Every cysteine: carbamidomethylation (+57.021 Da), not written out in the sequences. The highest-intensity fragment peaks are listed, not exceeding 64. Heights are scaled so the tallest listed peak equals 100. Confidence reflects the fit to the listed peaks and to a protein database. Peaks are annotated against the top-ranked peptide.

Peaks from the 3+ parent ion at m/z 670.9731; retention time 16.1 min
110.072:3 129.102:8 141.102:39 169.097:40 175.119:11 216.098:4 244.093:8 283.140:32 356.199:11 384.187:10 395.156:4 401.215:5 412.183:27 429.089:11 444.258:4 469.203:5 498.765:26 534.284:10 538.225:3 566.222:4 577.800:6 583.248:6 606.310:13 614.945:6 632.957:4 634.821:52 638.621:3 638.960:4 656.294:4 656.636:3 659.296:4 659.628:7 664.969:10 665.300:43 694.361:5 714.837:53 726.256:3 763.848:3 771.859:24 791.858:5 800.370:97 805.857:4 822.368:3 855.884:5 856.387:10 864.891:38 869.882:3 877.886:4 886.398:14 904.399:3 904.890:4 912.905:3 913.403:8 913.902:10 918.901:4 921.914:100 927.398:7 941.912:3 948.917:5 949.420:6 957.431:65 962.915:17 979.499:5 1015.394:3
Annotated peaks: a2 (141.102), b2 (169.097), y1 (175.119), int GSA (216.098), int NE (244.093), b3 (283.140), y6 2+ (356.199), y3-NH3 (384.187), b4-NH3 (395.156), y3 (401.215), b4 (412.183), b5 (469.203), y9 2+ (498.765), y10 2+ (534.284), b6-NH3 (566.222), y11 2+ (577.800), b6 (583.248), y12 2+ (606.310), y18 3+ (614.945), y13 2+ (634.821), y19 3+ (638.621), y19 3+ isotope (638.960), parent-H2O 3+ (664.969), parent-NH3 3+ (665.300), y6-NH3 (694.361), y14 2+ (714.837), b7-NH3 (726.256), y15 2+ (771.859), y16-NH3 2+ (791.858), y16 2+ (800.370), b17 2+ (805.857), y17-H2O 2+ (855.884), y17-H2O 2+ isotope (856.387), y17 2+ (864.891), y18-H2O 2+ (912.905), y18-NH3 2+ (913.403), y18-NH3 2+ isotope (913.902), b19 2+ (918.901), y18 2+ (921.914), y19-NH3 2+ (948.917), y19-NH3 2+ isotope (949.420), y19 2+ (957.431), y9-NH3 (979.499), b11 (1015.394)
What it could be:
1. PANEGNCGGSAPSTPGRPER, firm
Modified residues: only the fixed ones
Elemental formula: C79H127N29O31S
Backbone bonds with an ion: 14 of 19
Stretches of unproven order: P12-T14, P15-R17, P18-E19

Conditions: Species: Homo sapiens. Conditions of this sample: clinical group: histologically normal; time: fetal; material: testis; extract: SDS-PAGE gel protein fractionation; method: gel fractionation, LTQ Orbitrap Velos; fraction: 25. Which fragmentation method? HCD.